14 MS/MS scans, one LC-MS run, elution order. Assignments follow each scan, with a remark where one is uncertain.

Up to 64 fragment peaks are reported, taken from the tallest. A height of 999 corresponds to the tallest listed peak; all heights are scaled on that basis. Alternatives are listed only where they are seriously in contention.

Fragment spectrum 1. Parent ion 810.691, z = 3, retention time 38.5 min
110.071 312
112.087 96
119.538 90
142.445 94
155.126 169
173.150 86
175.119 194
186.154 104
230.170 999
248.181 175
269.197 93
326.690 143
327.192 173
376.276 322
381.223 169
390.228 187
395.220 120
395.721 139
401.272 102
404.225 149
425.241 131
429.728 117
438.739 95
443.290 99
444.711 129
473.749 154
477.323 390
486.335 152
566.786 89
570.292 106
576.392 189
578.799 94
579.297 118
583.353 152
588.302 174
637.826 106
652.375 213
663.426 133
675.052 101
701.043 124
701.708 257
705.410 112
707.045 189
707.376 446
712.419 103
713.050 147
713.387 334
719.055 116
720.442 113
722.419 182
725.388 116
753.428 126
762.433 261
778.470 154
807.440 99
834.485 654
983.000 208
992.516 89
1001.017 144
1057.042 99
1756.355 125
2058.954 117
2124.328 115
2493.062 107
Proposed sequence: [TMT6plex]-GRAS[Phospho]SHS[Phospho]S[Phospho]QTQGGGSVTK[TMT6plex]
Confidence in the match: 0.45
Next best: [TMT6plex]-GRASS[Phospho]HS[Phospho]S[Phospho]QTQGGGSVTK[TMT6plex] (confidence 0.20); [TMT6plex]-GRAS[Phospho]SHS[Phospho]SQT[Phospho]QGGGSVTK[TMT6plex] (confidence 0.15); [TMT6plex]-GRAS[Phospho]SHSS[Phospho]QT[Phospho]QGGGSVTK[TMT6plex] (confidence 0.05)
The peaks do not settle the modification site.
Peaks accounted for (first sequence): 376.276 y1, 477.323 y2, 576.392 y3, 663.426 y4, 720.442 y5, 834.485 y7, 443.290 b2, 583.353 b4-H3PO4, 807.440 b6-H3PO4, 404.225 b6-H3PO4^2, 486.335 a3, 110.071 imm(H), 112.087 imm(R-NH3), 230.170 tag ion

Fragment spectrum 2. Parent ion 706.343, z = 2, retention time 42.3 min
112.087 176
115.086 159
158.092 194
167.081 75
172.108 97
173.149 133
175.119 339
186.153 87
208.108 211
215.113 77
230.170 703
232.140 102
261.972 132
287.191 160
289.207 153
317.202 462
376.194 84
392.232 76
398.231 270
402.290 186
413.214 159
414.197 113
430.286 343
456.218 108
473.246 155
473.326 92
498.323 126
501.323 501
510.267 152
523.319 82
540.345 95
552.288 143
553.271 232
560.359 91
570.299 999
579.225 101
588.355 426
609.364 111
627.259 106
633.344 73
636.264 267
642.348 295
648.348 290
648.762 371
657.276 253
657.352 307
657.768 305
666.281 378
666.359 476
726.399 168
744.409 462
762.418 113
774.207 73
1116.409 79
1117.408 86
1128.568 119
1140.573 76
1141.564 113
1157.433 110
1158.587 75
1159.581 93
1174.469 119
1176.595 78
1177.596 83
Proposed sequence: [TMT6plex]-SLASSS[Phospho]PPGSGR
Confidence in the match: 0.85
Next best: [TMT6plex]-SLASS[Phospho]SPPGSGR (confidence 0.10)
The peaks do not settle the modification site.
Peaks accounted for (first sequence): 175.119 y1, 232.140 y2, 376.194 y4, 473.246 y5, 570.299 y6, 317.202 b1, 430.286 b2, 501.323 b3, 588.355 b4, 158.092 y1-NH3, 215.113 y2-NH3, 456.218 y5-NH3, 552.288 y6-H2O, 553.271 y6-NH3, 744.409 b6-H3PO4, 289.207 a1, 402.290 a2, 473.326 a3, 560.359 a4, 657.352 p-H3PO4^2, 112.087 imm(R-NH3), 230.170 tag ion

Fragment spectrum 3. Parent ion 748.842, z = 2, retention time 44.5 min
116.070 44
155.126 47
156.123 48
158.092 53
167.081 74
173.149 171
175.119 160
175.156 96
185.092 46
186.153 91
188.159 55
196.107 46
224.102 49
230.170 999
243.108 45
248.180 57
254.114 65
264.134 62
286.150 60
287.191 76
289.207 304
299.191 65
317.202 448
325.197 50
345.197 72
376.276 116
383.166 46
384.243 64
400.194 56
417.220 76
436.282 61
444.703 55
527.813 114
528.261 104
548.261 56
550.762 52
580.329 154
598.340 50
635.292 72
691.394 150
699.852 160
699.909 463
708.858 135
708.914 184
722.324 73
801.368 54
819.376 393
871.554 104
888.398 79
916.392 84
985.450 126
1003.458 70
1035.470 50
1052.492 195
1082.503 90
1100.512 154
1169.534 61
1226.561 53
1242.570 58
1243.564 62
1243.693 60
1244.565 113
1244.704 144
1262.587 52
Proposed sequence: [TMT6plex]-SPPS[Phospho]PSSMNQR
Confidence in the match: 0.90
Next best: [TMT6plex]-S[Phospho]PPSPSSMNQR (confidence 0.10)
The peaks do not settle the modification site.
Peaks accounted for (first sequence): 175.119 y1, 417.220 y3, 548.261 y4, 635.292 y5, 722.324 y6, 819.376 y7, 317.202 b1, 158.092 y1-NH3, 286.150 y2-NH3, 400.194 y3-NH3, 801.368 y7-H2O, 888.398 y8-H3PO4, 444.703 y8-H3PO4^2, 985.450 y9-H3PO4, 1082.503 y10-H3PO4, 580.329 b4-H3PO4, 289.207 a1, 699.852 p-H3PO4^2, 230.170 tag ion

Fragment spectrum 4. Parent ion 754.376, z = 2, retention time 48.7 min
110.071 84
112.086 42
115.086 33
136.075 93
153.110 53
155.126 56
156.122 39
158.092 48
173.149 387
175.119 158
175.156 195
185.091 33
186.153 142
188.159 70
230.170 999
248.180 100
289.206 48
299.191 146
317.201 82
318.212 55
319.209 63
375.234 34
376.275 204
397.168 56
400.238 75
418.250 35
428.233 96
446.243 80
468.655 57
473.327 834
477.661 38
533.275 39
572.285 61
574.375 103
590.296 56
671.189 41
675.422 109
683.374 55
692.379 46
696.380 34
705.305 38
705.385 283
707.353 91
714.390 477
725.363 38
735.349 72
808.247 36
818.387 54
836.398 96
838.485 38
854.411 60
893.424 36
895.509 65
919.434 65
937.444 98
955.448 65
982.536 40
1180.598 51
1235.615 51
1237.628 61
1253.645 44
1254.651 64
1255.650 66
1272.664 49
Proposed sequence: [TMT6plex]-S[Phospho]ESGYTTPK[TMT6plex]
Confidence in the match: 0.70
Next best: [TMT6plex]-SES[Phospho]GYTTPK[TMT6plex] (confidence 0.25)
The peaks do not settle the modification site.
Peaks accounted for (first sequence): 376.275 y1, 473.327 y2, 574.375 y3, 675.422 y4, 838.485 y5, 895.509 y6, 982.536 y7, 397.168 b1, 428.233 b2-H3PO4, 572.285 b4-H3PO4, 735.349 b5-H3PO4, 836.398 b6-H3PO4, 937.444 b7-H3PO4, 705.385 p-H3PO4^2, 136.075 imm(Y), 230.170 tag ion

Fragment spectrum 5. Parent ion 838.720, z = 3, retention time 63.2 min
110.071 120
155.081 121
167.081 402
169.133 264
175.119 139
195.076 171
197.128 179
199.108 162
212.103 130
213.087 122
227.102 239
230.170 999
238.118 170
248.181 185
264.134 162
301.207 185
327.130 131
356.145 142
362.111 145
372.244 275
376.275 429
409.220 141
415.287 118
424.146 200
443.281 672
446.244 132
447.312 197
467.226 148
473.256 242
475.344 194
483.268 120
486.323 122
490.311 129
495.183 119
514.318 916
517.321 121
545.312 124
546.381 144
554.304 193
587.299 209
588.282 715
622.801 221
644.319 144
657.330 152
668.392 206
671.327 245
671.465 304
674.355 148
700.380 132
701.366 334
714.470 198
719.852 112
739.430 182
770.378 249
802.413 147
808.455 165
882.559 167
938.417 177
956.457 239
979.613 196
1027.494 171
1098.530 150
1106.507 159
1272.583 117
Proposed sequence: [TMT6plex]-AAAAPGAS[Phospho]PSPGGDAAWSEAGPGPR
Confidence in the match: 0.80
Next best: [TMT6plex]-AAAAPGASPS[Phospho]PGGDAAWSEAGPGPR (confidence 0.20)
The peaks do not settle the modification site.
Peaks accounted for (first sequence): 175.119 y1, 483.268 y5, 554.304 y6, 770.378 y8, 956.457 y9, 1027.494 y10, 1098.530 y11, 301.207 b1, 372.244 b2, 443.281 b3, 514.318 b4, 668.392 b6, 739.430 b7, 409.220 y4-NH3, 808.455 b8-H3PO4, 415.287 a3, 486.323 a4, 212.103 internal PGG, 327.130 internal PGGD, 230.170 tag ion

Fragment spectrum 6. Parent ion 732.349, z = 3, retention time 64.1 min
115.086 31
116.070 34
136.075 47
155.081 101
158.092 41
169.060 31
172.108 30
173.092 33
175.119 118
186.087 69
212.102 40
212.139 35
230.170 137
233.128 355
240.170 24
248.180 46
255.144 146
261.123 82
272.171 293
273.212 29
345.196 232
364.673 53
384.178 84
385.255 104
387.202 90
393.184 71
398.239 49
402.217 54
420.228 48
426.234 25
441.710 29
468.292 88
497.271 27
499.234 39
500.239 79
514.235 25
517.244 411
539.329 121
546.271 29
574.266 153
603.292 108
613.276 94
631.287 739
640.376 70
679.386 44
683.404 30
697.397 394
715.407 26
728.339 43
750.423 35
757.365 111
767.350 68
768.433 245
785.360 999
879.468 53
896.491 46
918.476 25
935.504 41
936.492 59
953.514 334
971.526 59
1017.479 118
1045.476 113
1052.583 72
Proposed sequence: [TMT6plex]-DGDGGRRDVPGT[Phospho]LMEPGR picked at isotope +1
Confidence in the match: 0.40
Next best: [TMT6plex]-DGDGGRRDVPGT[Phospho]LMEGPR picked at isotope +1 (confidence 0.05)
The peaks leave doubt about the order of one residue pair.
Peaks accounted for (first sequence): 175.119 y1, 345.196 b1, 402.217 b2, 517.244 b3, 574.266 b4, 631.287 b5, 158.092 y1-NH3, 499.234 b3-H2O, 613.276 b5-H2O, 546.271 a4, 603.292 a5, 230.170 tag ion, 500.239 b3-H2O iso1

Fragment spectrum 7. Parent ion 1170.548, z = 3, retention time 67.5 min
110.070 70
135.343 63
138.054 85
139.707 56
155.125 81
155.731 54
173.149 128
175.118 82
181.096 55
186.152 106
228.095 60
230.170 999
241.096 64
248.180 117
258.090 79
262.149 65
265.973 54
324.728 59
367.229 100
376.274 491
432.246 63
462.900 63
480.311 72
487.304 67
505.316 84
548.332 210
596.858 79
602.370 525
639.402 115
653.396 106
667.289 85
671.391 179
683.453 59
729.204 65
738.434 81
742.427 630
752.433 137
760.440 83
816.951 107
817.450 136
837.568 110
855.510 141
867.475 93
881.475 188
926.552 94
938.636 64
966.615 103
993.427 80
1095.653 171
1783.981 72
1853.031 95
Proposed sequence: [TMT6plex]-HIK[TMT6plex]EEPLS[Phospho]EEEPC[Carbamidomethyl]TS[Phospho]TAIAS[Phospho]PEK[TMT6plex]
Confidence in the match: 0.45
Next best: [TMT6plex]-HIK[TMT6plex]EEPLS[Phospho]EEEPC[Carbamidomethyl]T[Phospho]STAIAS[Phospho]PEK[TMT6plex] (confidence 0.30); [TMT6plex]-HIK[TMT6plex]EEPLS[Phospho]EEEPC[Carbamidomethyl]TST[Phospho]AIAS[Phospho]PEK[TMT6plex] (confidence 0.20)
The peaks do not settle the modification site.
Peaks accounted for (first sequence): 376.274 y1, 505.316 y2, 602.370 y3, 367.229 b1, 480.311 b2, 837.568 b3, 966.615 b4, 1095.653 b5, 548.332 b5^2, 596.858 b6^2, 653.396 b7^2, 487.304 y2-H2O, 671.391 y4-H3PO4, 742.427 y5-H3PO4, 855.510 y6-H3PO4, 926.552 y7-H3PO4, 752.433 b9-H3PO4^2, 816.951 b10-H3PO4^2, 881.475 b11-H3PO4^2, 258.090 internal PC[Carbamidomethyl], 110.070 imm(H), 230.170 tag ion, 817.450 b10-H3PO4^2 iso1

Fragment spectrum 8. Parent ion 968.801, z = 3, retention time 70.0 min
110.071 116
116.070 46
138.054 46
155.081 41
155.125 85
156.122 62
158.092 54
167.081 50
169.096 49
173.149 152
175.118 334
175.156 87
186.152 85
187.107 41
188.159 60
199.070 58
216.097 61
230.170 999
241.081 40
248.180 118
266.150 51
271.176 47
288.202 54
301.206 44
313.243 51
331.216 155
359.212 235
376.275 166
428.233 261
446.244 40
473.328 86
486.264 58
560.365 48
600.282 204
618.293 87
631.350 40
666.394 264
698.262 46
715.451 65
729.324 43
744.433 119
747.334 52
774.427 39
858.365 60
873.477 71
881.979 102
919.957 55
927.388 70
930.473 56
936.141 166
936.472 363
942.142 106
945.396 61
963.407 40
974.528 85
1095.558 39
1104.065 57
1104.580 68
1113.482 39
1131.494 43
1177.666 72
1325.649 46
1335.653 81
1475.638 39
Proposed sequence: [TMT6plex]-ESGDEESVS[Phospho]QTDK[TMT6plex]TELQNTLR
Confidence in the match: 0.40
Next best: [TMT6plex]-ESGDEES[Phospho]VSQTDK[TMT6plex]TELQNTLR (confidence 0.35); [TMT6plex]-ESGDEESVSQT[Phospho]DK[TMT6plex]TELQNTLR (confidence 0.20); [TMT6plex]-ES[Phospho]GDEESVSQTDK[TMT6plex]TELQNTLR (confidence 0.05)
The peaks do not settle the modification site.
Peaks accounted for (first sequence): 175.118 y1, 288.202 y2, 631.350 y5, 744.433 y6, 873.477 y7, 974.528 y8, 666.394 y9^2, 774.427 y11^2, 359.212 b1, 446.244 b2, 618.293 b4, 747.334 b5, 963.407 b7, 158.092 y1-NH3, 271.176 y2-NH3, 486.264 y4-NH3, 428.233 b2-H2O, 600.282 b4-H2O, 729.324 b5-H2O, 858.365 b6-H2O, 945.396 b7-H2O, 1131.494 b9-H3PO4, 1475.638 b12-H3PO4, 331.216 a1, 936.141 p-H3PO4^3, 169.096 internal SV-H2O, 187.107 internal SV, 216.097 internal NT, 230.170 tag ion, 936.472 p-H3PO4^3 iso1

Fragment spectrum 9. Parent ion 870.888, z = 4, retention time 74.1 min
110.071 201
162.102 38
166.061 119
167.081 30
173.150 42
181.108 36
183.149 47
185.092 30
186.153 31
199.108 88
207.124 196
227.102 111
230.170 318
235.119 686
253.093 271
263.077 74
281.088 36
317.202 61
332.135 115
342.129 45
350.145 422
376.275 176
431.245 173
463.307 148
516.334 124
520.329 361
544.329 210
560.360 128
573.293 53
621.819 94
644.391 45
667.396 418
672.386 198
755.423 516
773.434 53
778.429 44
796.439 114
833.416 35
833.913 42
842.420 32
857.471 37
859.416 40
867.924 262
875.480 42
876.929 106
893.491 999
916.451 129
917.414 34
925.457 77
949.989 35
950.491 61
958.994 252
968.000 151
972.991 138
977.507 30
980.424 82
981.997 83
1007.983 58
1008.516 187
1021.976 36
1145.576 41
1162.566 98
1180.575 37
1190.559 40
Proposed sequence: [TMT6plex]-SGGLQT[Phospho]PEC[Carbamidomethyl]LS[Phospho]REGS[Phospho]PIPHDPEFGSK[TMT6plex]
Confidence in the match: 0.35
Peaks accounted for: 376.275 y1, 463.307 y2, 520.329 y3, 667.396 y4, 796.439 y5, 893.491 y6, 1008.516 y7, 1145.576 y8, 573.293 y8^2, 621.819 y9^2, 317.202 b1, 431.245 b3, 544.329 b4, 672.386 b5, 778.429 y5-H2O, 875.480 y6-H2O, 755.423 b6-H3PO4, 516.334 a4, 644.391 a5, 199.108 internal PE-CO, 207.124 internal PH-CO, 227.102 internal PE, 235.119 internal PH, 253.093 internal HD, 263.077 internal LS[Phospho]-H2O, 281.088 internal LS[Phospho], 342.129 internal DPE, 350.145 internal PHD, 110.071 imm(H), 230.170 tag ion

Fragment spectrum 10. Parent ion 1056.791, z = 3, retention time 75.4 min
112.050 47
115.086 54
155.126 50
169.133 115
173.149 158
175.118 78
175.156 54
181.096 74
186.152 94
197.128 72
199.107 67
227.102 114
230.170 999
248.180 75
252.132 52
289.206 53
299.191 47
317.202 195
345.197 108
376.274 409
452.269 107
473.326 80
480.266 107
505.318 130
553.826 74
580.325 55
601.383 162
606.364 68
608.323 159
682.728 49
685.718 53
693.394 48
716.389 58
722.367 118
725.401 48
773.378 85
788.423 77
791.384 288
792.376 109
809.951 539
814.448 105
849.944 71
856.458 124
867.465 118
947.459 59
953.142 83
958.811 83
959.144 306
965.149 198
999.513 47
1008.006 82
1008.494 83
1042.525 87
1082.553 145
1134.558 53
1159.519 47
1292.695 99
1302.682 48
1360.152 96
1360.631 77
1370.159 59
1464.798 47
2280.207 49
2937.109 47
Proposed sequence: [TMT6plex]-SYQNS[Phospho]PS[Phospho]S[Phospho]DDGIRPLPEYSTEK[TMT6plex]
Confidence in the match: 0.95
Peaks accounted for: 376.274 y1, 505.318 y2, 606.364 y3, 693.394 y4, 856.458 y5, 1082.553 y7, 1292.695 y9, 809.951 y12^2, 867.465 y13^2, 317.202 b1, 480.266 b2, 608.323 b3, 722.367 b4, 716.389 y10-NH3^2, 791.384 b5-H3PO4, 289.206 a1, 452.269 a2, 580.325 a3, 230.170 tag ion

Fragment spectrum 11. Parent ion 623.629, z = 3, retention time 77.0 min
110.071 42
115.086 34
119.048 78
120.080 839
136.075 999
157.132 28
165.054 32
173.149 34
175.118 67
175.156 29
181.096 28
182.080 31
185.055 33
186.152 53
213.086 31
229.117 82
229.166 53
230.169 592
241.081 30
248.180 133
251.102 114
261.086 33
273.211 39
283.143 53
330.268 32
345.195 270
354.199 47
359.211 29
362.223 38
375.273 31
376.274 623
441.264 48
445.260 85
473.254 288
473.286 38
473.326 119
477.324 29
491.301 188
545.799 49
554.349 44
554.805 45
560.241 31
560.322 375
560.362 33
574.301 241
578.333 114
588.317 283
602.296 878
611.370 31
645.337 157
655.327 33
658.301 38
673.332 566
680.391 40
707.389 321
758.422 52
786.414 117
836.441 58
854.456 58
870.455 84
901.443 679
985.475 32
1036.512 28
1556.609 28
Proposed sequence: [TMT6plex]-DQEALDYFS[Phospho]DK[TMT6plex]
Confidence in the match: 0.99
Peaks accounted for: 376.274 y1, 491.301 y2, 658.301 y3, 345.195 b1, 473.254 b2, 602.296 b3, 673.332 b4, 786.414 b5, 901.443 b6, 473.286 y2-H2O, 560.322 y3-H3PO4, 707.389 y4-H3PO4, 354.199 y4-H3PO4^2, 870.455 y5-H3PO4, 985.475 y6-H3PO4, 655.327 b4-H2O, 445.260 a2, 574.301 a3, 645.337 a4, 758.422 a5, 229.117 internal LD, 120.080 imm(F), 136.075 imm(Y), 230.169 tag ion

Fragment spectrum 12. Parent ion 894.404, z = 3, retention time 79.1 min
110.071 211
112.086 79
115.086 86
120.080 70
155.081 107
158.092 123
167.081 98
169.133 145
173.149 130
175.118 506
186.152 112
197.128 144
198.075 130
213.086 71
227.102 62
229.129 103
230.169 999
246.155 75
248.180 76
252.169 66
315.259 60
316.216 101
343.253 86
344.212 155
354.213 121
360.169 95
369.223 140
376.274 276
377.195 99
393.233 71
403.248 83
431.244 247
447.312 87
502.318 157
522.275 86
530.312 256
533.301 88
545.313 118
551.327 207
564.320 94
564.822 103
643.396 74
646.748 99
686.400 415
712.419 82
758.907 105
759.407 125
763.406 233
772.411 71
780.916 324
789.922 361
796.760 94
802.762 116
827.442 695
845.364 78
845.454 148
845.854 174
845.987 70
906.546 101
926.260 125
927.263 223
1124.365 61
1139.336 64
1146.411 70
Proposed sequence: [TMT6plex]-NSVLSDPGLDS[Phospho]PRT[Phospho]S[Phospho]PVIMAR
Confidence in the match: 0.60
Next best: [TMT6plex]-NSVLS[Phospho]DPGLDS[Phospho]PRTS[Phospho]PVIMAR (confidence 0.15)
The peaks do not settle the modification site.
Peaks accounted for (first sequence): 175.118 y1, 246.155 y2, 377.195 y3, 686.400 y6, 344.212 b1, 431.244 b2, 530.312 b3, 643.396 b4, 845.454 b6, 158.092 y1-NH3, 229.129 y2-NH3, 360.169 y3-NH3, 712.419 b5-H2O, 827.442 b6-H2O, 316.216 a1, 403.248 a2, 502.318 a3, 112.086 imm(R-NH3), 230.169 tag ion

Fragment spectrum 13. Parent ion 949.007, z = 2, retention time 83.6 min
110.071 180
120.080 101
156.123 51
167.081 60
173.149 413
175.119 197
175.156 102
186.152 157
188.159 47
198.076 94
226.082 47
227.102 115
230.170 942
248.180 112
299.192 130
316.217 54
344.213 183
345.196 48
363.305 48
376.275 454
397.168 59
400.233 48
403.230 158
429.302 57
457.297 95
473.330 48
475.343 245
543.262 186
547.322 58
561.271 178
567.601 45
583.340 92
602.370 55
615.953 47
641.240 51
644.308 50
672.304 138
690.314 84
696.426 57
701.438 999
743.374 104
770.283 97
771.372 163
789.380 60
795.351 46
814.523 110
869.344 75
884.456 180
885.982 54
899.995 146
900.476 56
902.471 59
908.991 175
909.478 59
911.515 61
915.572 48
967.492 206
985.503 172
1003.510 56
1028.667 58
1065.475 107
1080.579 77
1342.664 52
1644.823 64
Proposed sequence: [TMT6plex]-S[Phospho]EDEVLTIPEVK[TMT6plex]
Confidence in the match: 0.99
Peaks accounted for: 376.275 y1, 475.343 y2, 701.438 y4, 814.523 y5, 915.572 y6, 397.168 b1, 641.240 b3, 770.283 b4, 869.344 b5, 543.262 b3-H3PO4, 672.304 b4-H3PO4, 771.372 b5-H3PO4, 884.456 b6-H3PO4, 985.503 b7-H3PO4, 1065.475 b7-H2O, 230.170 tag ion

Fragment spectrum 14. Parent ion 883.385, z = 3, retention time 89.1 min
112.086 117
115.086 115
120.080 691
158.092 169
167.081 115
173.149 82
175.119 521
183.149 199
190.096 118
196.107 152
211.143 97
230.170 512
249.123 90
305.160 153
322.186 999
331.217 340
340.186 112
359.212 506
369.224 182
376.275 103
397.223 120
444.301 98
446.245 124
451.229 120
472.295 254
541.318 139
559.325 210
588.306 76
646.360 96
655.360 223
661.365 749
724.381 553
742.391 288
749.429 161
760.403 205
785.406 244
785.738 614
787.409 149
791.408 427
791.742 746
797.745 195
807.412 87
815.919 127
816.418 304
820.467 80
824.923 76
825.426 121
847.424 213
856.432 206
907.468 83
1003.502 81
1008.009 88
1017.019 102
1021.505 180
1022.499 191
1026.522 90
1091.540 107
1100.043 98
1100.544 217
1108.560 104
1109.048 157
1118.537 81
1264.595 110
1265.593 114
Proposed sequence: [TMT6plex]-ELS[Phospho]NS[Phospho]PLRENSFGS[Phospho]PLEFR
Confidence in the match: 0.70
Next best: [TMT6plex]-ELSNS[Phospho]PLRENS[Phospho]FGS[Phospho]PLEFR (confidence 0.10)
The peaks do not settle the modification site.
Peaks accounted for (first sequence): 175.119 y1, 322.186 y2, 451.229 y3, 661.365 y5, 359.212 b1, 472.295 b2, 158.092 y1-NH3, 305.160 y2-NH3, 787.409 y7-H3PO4, 1021.505 y9-H3PO4, 1264.595 y11-H3PO4, 815.919 y14-H3PO4^2, 541.318 b3-H3PO4, 655.360 b4-H3PO4, 331.217 a1, 444.301 a2, 340.186 internal PLE, 112.086 imm(R-NH3), 120.080 imm(F), 230.170 tag ion, 1265.593 y11-H3PO4 iso1

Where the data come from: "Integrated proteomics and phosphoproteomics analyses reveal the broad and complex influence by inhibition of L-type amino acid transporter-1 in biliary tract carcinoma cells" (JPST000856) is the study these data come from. This sample is of Homo sapiens origin. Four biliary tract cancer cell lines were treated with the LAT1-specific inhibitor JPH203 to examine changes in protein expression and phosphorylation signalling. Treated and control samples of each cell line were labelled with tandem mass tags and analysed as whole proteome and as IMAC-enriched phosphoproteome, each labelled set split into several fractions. Conditions of this sample: strain: HuCCT1; material: biliary tract cancer cells; extract: IMAC phosphopeptide enrichment. Protease: trypsin. MS used: Q Exactive.